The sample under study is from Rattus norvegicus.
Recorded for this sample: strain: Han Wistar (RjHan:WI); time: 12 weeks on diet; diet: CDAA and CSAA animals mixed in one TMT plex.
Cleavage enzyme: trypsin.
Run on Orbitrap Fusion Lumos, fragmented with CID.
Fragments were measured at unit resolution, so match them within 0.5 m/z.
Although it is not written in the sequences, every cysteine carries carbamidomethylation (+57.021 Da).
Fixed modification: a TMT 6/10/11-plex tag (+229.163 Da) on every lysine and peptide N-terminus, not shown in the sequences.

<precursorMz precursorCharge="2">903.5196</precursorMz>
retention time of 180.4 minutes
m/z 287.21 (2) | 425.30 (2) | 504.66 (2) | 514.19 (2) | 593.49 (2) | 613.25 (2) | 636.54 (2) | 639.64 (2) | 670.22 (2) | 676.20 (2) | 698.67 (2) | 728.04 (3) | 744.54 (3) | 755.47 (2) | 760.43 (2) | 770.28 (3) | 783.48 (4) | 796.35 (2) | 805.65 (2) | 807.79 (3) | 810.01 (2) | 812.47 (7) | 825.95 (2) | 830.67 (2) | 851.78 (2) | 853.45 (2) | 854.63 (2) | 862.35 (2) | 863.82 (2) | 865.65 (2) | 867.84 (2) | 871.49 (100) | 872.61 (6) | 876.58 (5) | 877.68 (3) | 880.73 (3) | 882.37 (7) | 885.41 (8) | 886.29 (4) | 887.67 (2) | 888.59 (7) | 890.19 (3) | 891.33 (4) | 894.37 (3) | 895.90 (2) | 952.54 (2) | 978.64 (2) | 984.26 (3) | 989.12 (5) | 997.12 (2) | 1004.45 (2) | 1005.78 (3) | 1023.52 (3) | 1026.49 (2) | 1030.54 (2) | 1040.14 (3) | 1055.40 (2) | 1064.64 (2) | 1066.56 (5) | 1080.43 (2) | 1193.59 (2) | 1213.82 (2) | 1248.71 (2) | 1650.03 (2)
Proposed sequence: GLGGVGLAVIM[+15.9949]GCK
Assignment confidence: 0.90
Modifications: oxidation on M11; Formula: C73[13C]8H142N18[15N]2O21S2; Calculated mass: 1805.0309 Da; Explained intensity: 7%; Bonds covered: 5 of 13; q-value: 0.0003; Termini: one end was not made by the enzyme; Stretches of unproven order: G1-G6, M11-K14
Peak identities:
1066.56 b10+
783.48 b7+
1023.52 y7+
952.54 y6+
854.63 b8+
670.22 b6+
853.45 y5+